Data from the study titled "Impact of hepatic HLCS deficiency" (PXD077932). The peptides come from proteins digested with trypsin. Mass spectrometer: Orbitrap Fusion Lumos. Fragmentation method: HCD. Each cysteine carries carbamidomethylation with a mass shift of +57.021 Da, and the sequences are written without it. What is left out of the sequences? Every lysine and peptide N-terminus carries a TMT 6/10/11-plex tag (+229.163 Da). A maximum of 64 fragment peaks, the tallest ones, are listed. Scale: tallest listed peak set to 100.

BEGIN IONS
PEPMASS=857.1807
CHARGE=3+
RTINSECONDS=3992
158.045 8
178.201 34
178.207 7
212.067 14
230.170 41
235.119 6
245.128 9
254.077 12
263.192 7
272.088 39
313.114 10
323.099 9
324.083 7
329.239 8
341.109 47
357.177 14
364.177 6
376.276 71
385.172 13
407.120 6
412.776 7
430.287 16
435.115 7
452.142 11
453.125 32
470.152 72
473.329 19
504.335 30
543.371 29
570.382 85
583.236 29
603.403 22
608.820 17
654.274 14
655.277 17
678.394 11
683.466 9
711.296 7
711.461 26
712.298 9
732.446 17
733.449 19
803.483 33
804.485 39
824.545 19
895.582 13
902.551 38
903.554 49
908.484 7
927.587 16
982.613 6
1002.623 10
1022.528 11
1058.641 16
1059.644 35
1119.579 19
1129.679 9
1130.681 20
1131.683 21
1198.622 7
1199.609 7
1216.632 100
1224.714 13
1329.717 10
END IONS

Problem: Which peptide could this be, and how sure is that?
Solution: VTIPALASQNPAIHPFIPPK (0.99)

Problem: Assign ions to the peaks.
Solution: 230.17 is cleaved tag, 329.24 is b1, 376.28 is y1, 430.29 is b2, 473.33 is y2, 543.37 is b3, 570.38 is y3, 683.47 is y4, 711.46 is b5, 824.55 is b6, 895.58 is b7, 927.59 is y6, 982.61 is b8, 1224.71 is b10

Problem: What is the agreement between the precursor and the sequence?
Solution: The calculated m/z equals 857.1805; accordingly, the error equals +0.2 ppm.

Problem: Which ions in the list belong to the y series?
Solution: y1, y2, y3, y4 and y6.